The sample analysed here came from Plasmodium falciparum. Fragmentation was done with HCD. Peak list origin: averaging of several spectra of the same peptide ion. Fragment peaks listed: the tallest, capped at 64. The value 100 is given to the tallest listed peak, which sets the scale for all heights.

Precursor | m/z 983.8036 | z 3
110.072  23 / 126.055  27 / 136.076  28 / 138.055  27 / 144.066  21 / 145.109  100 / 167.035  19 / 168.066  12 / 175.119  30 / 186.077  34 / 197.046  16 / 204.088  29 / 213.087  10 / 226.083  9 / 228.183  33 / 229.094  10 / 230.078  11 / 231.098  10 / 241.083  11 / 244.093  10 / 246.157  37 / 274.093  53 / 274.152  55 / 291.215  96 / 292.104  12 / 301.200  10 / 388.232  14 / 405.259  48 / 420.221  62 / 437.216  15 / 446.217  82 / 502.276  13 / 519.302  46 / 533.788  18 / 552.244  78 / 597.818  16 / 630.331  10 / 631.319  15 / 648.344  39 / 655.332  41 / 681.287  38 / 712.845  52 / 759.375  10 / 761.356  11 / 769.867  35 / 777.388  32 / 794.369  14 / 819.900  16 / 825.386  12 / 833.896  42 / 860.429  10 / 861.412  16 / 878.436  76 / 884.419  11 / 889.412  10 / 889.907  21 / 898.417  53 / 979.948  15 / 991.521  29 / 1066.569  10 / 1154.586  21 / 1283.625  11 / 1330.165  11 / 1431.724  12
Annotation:
291.215	y1 +K[iTRAQ4plex]
405.259	y2 +N
519.302	y3 +N
648.344	y4 +E
777.388	y5 +E
878.436	y6 +T
991.521	y7 +I
1154.586	y8 +Y
1283.625	y9 +E
274.152	b1 +[iTRAQ4plex]-E
437.216	b2 +Y
552.244	b3 +D
681.287	b4 +E
794.369	b5 +L
1066.569	b6 +K[iTRAQ4plex]
533.788	b6^2
597.818	b7^2 +Q
655.332	b8^2 +D
712.845	b9^2 +D
769.867	b10^2 +N
833.896	b11^2 +Q
898.417	b12^2 +E
979.948	b13^2 +Y
388.232	y2-NH3
502.276	y3-NH3
630.331	y4-H2O
631.319	y4-NH3
759.375	y5-H2O
860.429	y6-H2O
861.412	y6-NH3
761.356	b10-NH3^2
825.386	b11-NH3^2
889.412	b12-H2O^2
889.907	b12-NH3^2
246.157	a1
213.087	int. TE-H2O
229.094	int. NN
230.078	int. DN
231.098	int. TE
244.093	int. QD
136.076	imm Y
145.109	cleaved tag
Proposed sequence: [iTRAQ4plex]-EYDELK[iTRAQ4plex]QDDNQEYITEENNK[iTRAQ4plex]
Reliability: 0.99
Alternative assignments: none
Chemical formula: C117[13C]9H193N30[15N]3O48
Calculated mass: 2948.3889 Da
Intensity explained: 69%
Backbone bonds with an ion: 19 of 19
Residues the ladder does not order: none